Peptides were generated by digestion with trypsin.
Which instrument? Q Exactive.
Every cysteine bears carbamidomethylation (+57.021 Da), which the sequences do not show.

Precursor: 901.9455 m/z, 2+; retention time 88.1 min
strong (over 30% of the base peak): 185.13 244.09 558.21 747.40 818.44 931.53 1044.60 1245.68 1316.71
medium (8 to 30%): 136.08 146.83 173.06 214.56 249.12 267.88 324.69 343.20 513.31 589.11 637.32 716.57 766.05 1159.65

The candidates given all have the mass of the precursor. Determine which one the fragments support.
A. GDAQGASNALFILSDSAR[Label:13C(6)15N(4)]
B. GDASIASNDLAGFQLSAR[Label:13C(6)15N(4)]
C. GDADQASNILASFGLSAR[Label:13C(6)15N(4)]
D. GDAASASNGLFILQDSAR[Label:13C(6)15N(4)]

It's C: GDADQASNILASFGLSAR[Label:13C(6)15N(4)]. Matched b and y ion counts: 4 for A, 4 for B, 12 for C and 4 for D.

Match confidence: 99%
Identified fragments:
185.13: y1+
343.20: y3+
513.31: y5+
747.40: y7+
818.44: y8+
931.53: y9+
1044.60: y10+
1245.68: y12+
1316.71: y13+
173.06: b2+
244.09: b3+
558.21: b6+